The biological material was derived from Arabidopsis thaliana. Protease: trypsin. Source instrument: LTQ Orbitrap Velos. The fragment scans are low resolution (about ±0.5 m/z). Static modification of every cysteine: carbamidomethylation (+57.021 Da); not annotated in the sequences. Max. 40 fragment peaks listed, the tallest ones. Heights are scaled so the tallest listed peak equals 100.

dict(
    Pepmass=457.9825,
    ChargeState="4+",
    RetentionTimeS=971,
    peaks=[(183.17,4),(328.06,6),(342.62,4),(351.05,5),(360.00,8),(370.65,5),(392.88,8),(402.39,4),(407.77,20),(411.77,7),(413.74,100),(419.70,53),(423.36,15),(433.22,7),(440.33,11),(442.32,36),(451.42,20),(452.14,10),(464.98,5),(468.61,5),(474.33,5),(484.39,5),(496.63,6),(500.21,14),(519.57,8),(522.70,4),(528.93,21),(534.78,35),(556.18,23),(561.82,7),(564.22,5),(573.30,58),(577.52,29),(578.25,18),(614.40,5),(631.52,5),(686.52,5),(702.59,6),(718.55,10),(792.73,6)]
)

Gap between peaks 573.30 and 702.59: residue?
The two peaks differ by 129.29; this matches glutamate (E), residue mass 129.04.

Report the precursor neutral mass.
Result 1827.901 Da; calc: (m/z − 1.00728) × 4.

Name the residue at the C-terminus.
Lysine (K)

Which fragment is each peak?
y(4) = 484.39 | y(5) +M[Oxidation] = 631.52 | y(6) +S = 718.55 | y(6)^2+ = 360.00 | y(8)^2+ +PL = 464.98 | y(11)^3+ +EKA = 419.70 | y(12)^2+ +D = 686.52 | y(14)^3+ +DD = 534.78 | y(15)^3+ +K = 577.52 | b(5) = 573.30 | b(6) +E = 702.59 | b(8)^2+ +KA = 451.42 | y(5)-NH3 = 614.40 | b(4)-H2O = 440.33 | b(8)-H2O^2+ = 442.32 | b(9)^2+ or y(9)^2+ = 500.21 | b(14)^3+ or y(14)-H2O^3+ = 528.93

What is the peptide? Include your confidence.
VKDDDEKAPLSM[Oxidation]THVK
Chance of being right: 99%

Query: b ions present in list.
b5, b6 and b8.

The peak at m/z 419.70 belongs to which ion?
At m/z 419.70: y(11)^3+, corresponding to the last 11 residues (EKAPLSMTHVK), charge 3+.

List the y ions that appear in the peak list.
y4, y5, y6, y8, y11, y12, y14 and y15.

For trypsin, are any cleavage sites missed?
2; cleavage was missed after K2 and K7.